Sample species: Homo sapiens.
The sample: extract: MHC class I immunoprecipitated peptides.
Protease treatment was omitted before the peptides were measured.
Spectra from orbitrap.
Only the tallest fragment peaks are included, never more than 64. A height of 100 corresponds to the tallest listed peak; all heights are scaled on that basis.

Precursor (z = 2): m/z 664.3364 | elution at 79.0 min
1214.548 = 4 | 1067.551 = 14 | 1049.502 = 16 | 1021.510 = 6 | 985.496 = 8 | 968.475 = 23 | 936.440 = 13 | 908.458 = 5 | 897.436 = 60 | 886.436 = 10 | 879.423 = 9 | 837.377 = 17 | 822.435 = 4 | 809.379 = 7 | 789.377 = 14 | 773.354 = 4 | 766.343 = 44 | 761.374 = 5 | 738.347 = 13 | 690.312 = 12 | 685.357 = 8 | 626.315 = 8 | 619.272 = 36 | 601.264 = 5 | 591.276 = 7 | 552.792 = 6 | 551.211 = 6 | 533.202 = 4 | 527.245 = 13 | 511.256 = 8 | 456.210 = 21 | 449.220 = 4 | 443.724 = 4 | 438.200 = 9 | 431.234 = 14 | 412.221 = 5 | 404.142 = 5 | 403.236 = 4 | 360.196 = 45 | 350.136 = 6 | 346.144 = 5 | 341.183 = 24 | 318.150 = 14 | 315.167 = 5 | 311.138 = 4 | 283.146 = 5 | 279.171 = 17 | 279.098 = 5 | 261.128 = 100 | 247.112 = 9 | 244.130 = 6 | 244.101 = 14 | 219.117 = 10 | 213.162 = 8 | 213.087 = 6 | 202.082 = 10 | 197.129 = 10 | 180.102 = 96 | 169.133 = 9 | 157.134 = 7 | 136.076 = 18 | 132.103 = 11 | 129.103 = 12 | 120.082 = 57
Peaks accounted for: Imm-F (120.082), y1+ (132.103), Imm-Y (136.076), b2-CH4SO+ (197.129), int PD (213.087), int M(+15.99)V-CO (219.117), int DK (244.130), int M(+15.99)V (247.112), b2+ (261.128), int DY (279.098), y2+ (279.171), int YF-CO (283.146), int YF (311.138), int M(+15.99)VA (318.150), int PDK (341.183), b3+ (360.196), a4+ (403.236), int APDK (412.221), b4+ (431.234), b8++ (443.724), y7++ (449.220), int PDKD (456.210), int PDKDY (619.272), y5+ (685.357), int PDKDYF (766.343), b8-CH4SO+ (822.435), y7-H2O+ (879.423), b8+ (886.436), y7+ (897.436), y8+ (968.475), b9-CH4SO+ (985.496), a9+ (1021.510), b9+ (1049.502), y9+ (1067.551)
Best candidate: IM(+15.99)VAPDKDYFL
Match confidence: 0.99
Lower-ranked matches: none
Modified residues: oxidation on M2; Theoretical neutral mass: 1326.6530 Da; Error: +4.0 ppm; Bond coverage: 7 of 10; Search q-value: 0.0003; Measured neutral mass: 1326.658 Da; Stretches of unproven order: I1-M2, P5-D6, K7-D8